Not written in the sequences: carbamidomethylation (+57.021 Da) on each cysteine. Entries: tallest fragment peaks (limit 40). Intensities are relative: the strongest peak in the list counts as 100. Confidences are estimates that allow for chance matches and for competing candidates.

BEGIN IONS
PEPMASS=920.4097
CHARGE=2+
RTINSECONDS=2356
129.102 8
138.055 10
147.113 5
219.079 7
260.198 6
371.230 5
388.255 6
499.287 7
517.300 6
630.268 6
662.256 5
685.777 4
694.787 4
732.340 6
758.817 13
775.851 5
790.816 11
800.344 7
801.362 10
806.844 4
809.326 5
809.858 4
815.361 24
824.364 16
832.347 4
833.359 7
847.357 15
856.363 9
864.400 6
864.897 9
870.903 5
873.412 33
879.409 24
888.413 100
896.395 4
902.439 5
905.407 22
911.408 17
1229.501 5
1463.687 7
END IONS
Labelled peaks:
  147.11 y1
  260.20 y2
  388.26 y3
  517.30 y4
  732.34 y11++
  775.85 y12++
  219.08 b2
  790.82 b13++
  847.36 b14++
  129.10 y1-H2O
  371.23 y3-NH3
  499.29 y4-H2O
  888.41 precursor-CH4SO++
  911.41 precursor-H2O++
Hits:
1. AM[+15.9949]ASPYVEEYKEQLK with a calcium ion in place of two protons (+37.947 Da); the site is not settled: fairly high
From protein: Apolipoprotein A-I (LOC127362115, A0A8P4GDQ8); Location: 203-217; Protein's organism: Dicentrarchus labrax

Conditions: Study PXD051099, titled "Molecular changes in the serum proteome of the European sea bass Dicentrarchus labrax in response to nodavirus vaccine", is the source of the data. The sample was prepared from Dicentrarchus labrax. The sample: material: blood serum. Protein cleavage by trypsin. Instrument of acquisition: Orbitrap Exploris 480.